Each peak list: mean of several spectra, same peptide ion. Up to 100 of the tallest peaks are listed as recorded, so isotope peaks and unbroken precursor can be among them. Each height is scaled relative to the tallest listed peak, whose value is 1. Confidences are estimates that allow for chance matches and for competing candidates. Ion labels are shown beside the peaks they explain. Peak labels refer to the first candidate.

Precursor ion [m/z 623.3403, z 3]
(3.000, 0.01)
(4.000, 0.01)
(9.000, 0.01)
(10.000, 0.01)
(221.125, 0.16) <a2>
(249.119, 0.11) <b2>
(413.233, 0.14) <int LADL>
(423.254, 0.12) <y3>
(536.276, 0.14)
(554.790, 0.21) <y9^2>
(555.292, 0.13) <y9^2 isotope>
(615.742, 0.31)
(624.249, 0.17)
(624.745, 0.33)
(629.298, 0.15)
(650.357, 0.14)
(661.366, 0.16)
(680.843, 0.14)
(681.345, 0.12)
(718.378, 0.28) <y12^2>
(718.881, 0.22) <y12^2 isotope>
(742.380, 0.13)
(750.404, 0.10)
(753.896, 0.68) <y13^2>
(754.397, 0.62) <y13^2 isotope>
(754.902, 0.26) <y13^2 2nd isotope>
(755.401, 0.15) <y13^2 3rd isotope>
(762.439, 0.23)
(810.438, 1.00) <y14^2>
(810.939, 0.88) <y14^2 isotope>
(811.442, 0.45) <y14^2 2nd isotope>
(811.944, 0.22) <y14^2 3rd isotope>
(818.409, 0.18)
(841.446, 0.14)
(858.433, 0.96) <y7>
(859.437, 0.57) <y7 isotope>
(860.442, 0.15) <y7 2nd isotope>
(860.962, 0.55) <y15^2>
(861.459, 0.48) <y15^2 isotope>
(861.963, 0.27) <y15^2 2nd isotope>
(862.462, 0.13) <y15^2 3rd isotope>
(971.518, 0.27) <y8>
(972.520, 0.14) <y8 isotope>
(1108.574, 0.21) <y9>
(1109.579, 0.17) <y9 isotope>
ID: FTLADLVHLPNSHYIK
Match probability: 0.99
Mods: none
Elemental formula: C88H134N22O23
Calculated mass: 1866.9992 Da
Matched intensity: 80%
Bond coverage: 8 of 15

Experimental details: organism=Zea mays. The spectra were recorded with CID fragmentation.